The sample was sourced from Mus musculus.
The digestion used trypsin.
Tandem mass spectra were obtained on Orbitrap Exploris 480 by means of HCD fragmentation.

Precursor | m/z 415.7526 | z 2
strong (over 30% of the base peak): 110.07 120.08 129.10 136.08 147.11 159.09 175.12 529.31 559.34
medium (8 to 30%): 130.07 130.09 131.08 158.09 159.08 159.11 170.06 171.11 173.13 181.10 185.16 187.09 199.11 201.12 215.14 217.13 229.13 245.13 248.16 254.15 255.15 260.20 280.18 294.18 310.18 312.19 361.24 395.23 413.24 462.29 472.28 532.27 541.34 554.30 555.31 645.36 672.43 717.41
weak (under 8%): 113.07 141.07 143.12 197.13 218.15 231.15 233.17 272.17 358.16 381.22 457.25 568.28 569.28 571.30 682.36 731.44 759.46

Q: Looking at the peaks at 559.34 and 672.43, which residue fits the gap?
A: The difference is 113.09, which corresponds to leucine or isoleucine (L/I), residue mass 113.08.

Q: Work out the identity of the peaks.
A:
- 129.10: y1-H2O
- 559.34: y5
- 147.11: y1
- 130.09: y1-NH3
- 280.18: y5++
- 462.29: y4
- 248.16: y2
- 131.08: a2
- 159.08: b2
- 294.18: int. LPT-H2O
- 361.24: y3
- 254.15: b3-H2O
- 312.19: int. LPT
- 541.34: y5-H2O
- 672.43: y6
- 413.24: int. PTLT
- 759.46: y7
- 141.07: b2-H2O

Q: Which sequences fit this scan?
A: ASLPTLTK
P(correct): 99%

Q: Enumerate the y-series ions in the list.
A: y1, y2, y3, y4, y5, y6 and y7.